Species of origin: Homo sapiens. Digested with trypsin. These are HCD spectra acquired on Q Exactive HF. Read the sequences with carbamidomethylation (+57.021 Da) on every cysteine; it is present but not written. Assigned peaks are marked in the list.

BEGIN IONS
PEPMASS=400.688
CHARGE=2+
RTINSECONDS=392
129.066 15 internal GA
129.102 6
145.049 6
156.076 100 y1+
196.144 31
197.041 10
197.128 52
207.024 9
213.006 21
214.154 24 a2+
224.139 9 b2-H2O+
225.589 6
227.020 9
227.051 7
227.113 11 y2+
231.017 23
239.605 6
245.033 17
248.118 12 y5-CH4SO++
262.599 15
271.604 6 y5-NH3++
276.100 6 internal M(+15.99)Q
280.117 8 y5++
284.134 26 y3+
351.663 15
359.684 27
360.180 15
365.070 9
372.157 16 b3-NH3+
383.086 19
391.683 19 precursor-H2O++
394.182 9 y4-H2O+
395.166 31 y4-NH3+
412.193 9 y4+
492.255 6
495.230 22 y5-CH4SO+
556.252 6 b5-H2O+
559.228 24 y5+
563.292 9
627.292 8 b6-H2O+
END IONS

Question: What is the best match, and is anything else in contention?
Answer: QIM(+15.99)QGAH (high)